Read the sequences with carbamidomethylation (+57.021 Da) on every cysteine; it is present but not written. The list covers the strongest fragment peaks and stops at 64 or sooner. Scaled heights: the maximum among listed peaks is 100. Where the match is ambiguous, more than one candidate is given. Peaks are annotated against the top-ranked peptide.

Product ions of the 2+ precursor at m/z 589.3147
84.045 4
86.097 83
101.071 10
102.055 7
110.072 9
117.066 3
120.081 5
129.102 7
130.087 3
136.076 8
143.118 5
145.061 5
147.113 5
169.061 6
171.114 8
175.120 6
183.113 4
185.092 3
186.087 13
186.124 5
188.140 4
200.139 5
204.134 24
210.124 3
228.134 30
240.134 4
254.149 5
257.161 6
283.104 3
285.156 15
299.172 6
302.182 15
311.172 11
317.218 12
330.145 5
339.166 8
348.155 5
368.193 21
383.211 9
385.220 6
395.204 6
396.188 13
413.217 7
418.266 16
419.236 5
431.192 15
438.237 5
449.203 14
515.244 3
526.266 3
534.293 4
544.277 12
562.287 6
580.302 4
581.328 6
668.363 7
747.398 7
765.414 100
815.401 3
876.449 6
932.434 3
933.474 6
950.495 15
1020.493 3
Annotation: 147.11 y1, 204.13 y2, 317.22 y3, 418.27 y4, 581.33 y5, 668.36 y6, 765.41 y7, 383.21 y7^2, 950.50 y9, 228.13 b3, 285.16 b4, 413.22 b5, 129.10 y1-H2O, 130.09 y1-NH3, 186.12 y2-H2O, 747.40 y7-H2O, 876.45 y8-NH3, 438.24 y8-H2O^2, 933.47 y9-NH3, 210.12 b3-H2O, 395.20 b5-H2O, 396.19 b5-NH3, 200.14 a3, 257.16 a4, 385.22 a5, 143.12 int GL-CO, 171.11 int GL, 185.09 int PS, 186.09 int GQ, 299.17 int LGQ, 330.15 int PSY-H2O, 348.16 int PSY, 449.20 int PSYT, 562.29 int PSYTI, 84.05 immonium Q-NH3, 86.10 immonium L/I, 101.07 immonium Q, 136.08 immonium Y
Candidate: GGLGQPSYTIGK, probability 0.99
Theoretical neutral mass: 1176.6139 Da
Precursor mass error: +0.8 ppm
Bonds covered: 9 of 11
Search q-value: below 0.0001
Source protein: Short-chain dehydrogenase, SDR family (FRAAL0322, Q0RTV0)

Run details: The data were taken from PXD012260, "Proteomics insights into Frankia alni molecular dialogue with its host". Source species: Frankia alni ACN14a. Digest: trypsin. What were the spectra measured on? Q Exactive.